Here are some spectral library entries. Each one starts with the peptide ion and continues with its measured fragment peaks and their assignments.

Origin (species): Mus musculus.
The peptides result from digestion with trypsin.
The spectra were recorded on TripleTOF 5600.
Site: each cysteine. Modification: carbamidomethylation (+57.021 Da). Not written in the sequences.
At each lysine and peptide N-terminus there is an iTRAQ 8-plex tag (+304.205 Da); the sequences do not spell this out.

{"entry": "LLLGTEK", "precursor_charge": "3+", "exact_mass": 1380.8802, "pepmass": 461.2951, "mz_array": [139.088,141.093,141.103,143.100,145.106,147.110,159.103,160.087,161.113,162.095,166.102,171.057,171.106,201.183,203.183,205.189,215.121,219.192,221.193,283.154,292.150,304.225,305.210,390.296,392.239,404.276,418.292,436.246,451.313,463.277,489.330,517.361,522.344,531.376,548.362,576.358,588.397,618.367,647.394,648.397], "intensity_array": [11.72,11.49,10.30,26.27,24.57,16.21,14.81,76.71,10.05,45.97,11.93,13.81,14.99,66.55,23.65,13.40,9.86,32.79,14.73,18.49,10.30,15.71,46.62,12.88,11.66,34.89,100.00,12.95,80.18,12.85,10.49,21.56,12.35,39.72,10.28,16.38,15.92,9.40,9.61,14.33], "label": ["","","","","","","","","","","","","","","","","","","","","","","cleaved tag","a1","","","b1","","y1","","","","","b2","","","","","",""]}
Match confidence: 0.85

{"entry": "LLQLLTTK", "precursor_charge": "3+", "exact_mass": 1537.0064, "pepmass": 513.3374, "mz_array": [101.076,129.107,141.100,143.101,145.107,147.110,160.090,163.107,199.185,201.185,203.188,215.129,219.195,221.196,233.162,304.227,305.211,305.219,323.223,362.235,418.288,418.302,451.315,481.305,509.299,531.378,548.383,566.306,566.322,598.378,598.401,653.410,659.429,659.450,685.382,711.463,713.379,713.409,772.518,826.474], "intensity_array": [16.20,16.23,20.31,28.41,32.39,22.27,42.91,24.29,21.59,81.80,24.91,34.40,40.49,22.38,18.22,16.20,36.44,18.25,21.41,34.40,38.67,36.63,75.71,35.00,41.05,40.49,18.80,49.00,100.00,53.23,22.27,34.40,24.29,32.39,69.55,30.37,77.53,26.32,18.22,28.34], "label": ["","","","","","","","","","","","","","","","","cleaved tag","","","","","b1","y1","","","b2","","","","","","y3","","","","","","","b4",""]}
Match confidence: 0.99

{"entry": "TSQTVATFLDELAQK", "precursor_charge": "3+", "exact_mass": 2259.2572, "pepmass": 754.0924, "mz_array": [143.099,201.183,219.194,221.132,221.194,245.077,249.122,302.156,344.165,376.188,406.246,406.262,451.318,488.275,493.289,562.336,562.354,579.370,603.344,621.346,621.364,650.412,650.447,678.375,704.383,704.412,721.391,722.398,793.471,803.450,803.454,821.467,821.488,892.502,892.536,975.542,993.553,1007.578,1122.615,1140.626], "intensity_array": [21.98,58.16,47.53,17.65,23.56,24.70,21.29,16.79,21.48,16.58,20.11,35.52,61.87,19.99,24.70,21.29,28.46,29.84,17.65,39.05,25.87,89.14,18.83,18.83,63.01,16.58,16.79,100.00,17.42,19.99,26.10,83.14,35.63,87.90,21.40,75.85,38.93,19.99,17.99,36.57], "label": ["","","","","","int DE","int TF","","","int FLD","","b1","y1","","b2","","y2-NH3","y2","b3-H2O","b3","","y3","","","b4-H2O","","","b4","a5","","b5-H2O","b5","","b6","y5","b7-H2O","b7","y6","b8-H2O","b8"]}
Match confidence: 0.99

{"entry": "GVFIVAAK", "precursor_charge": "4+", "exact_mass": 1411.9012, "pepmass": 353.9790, "mz_array": [103.054,129.102,130.089,141.094,143.102,143.118,145.105,147.110,160.088,171.114,185.164,188.151,189.999,201.182,203.184,205.191,215.120,219.148,219.193,221.194,233.164,261.159,304.167,304.227,305.208,305.210,361.229,362.231,433.303,451.315,460.299,461.298,475.317,522.347,522.363,574.381,580.367,593.385,608.364,721.448], "intensity_array": [7.43,8.22,4.97,7.12,15.88,13.96,16.66,10.05,7.99,10.94,9.34,5.07,9.01,42.58,14.37,9.83,6.78,4.51,19.85,6.77,10.93,5.85,4.51,4.05,15.21,12.22,6.32,100.00,33.45,39.77,5.09,50.88,8.11,22.39,9.53,5.26,9.69,13.45,40.38,9.46], "label": ["","","","","","","","","","","","","","","","","","","","","int FI-CO","int FI","","","","cleaved tag","","b1","a2","y1","","b2","","y2","","","a3","y3","b3","b4"]}
Match confidence: 0.99

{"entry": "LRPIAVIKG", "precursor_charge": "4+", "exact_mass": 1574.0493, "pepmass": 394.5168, "mz_array": [110.069,141.097,143.098,143.107,145.096,145.107,147.106,155.078,160.085,183.145,201.180,203.181,205.187,215.119,219.190,253.164,304.225,305.204,305.208,383.193,390.299,418.293,451.314,508.334,527.364,555.346,555.349,557.365,574.393,626.383,756.531,756.541,784.526,784.534,827.570,827.575,855.565,855.570,926.641,954.634], "intensity_array": [55.18,16.39,21.01,7.98,15.08,10.94,18.77,28.56,8.09,10.46,58.40,14.58,10.09,8.41,26.20,8.53,9.83,22.55,25.71,32.10,12.29,100.00,32.81,16.08,8.63,30.52,20.26,29.91,14.76,17.16,40.28,11.94,26.15,15.88,50.10,28.93,55.81,47.85,29.25,25.35], "label": ["","","","","","","","","","","","","","","","","","","cleaved tag","","a1","b1","","y2","","","","b2-NH3","b2","","a4","","","b4","a5","","","b5","a6","b6"]}
Match confidence: 0.99